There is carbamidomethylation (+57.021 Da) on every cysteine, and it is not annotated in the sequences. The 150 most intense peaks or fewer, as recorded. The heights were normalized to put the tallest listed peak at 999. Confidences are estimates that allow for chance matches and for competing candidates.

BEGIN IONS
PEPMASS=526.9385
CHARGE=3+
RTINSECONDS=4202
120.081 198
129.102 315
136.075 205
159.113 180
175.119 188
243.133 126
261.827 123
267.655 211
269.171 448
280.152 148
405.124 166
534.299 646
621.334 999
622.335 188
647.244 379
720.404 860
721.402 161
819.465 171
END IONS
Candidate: LEDSSDLVVSPYVR
Probability: 0.99
Mods: none; Formula: C69H111N17O25; Error: -0.0 ppm; Matched intensity: 75%; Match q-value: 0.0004; Precursor neutral mass: 1577.794 Da; Order not shown by the fragments: L1-E2, D3-D6, P11-V13
Peak assignments:
- 136.075: immonium Y
- 175.119: y1
- 243.133: b2
- 267.655: y4 2+
- 405.124: int. DSSD
- 534.299: y4
- 621.334: y5
- 622.335: y5 iso1
- 647.244: b6
- 720.404: y6
- 721.402: y6 iso1
- 819.465: y7

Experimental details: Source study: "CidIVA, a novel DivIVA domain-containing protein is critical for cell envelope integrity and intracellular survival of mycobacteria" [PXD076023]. The study examines the function of DivIVA-domain proteins of Mycobacterium smegmatis, here the interaction partners of Msm5083 in lipid biogenesis. Anti-FLAG immunoprecipitates from a strain expressing 3XFLAG-tagged Msm5083 and from a control strain carrying the empty 3XFLAG vector, both grown 12 h, were compared in four biological replicates each. Protein cleavage by trypsin. The peptide ions were fragmented by HCD; the mass spectrometer was orbitrap.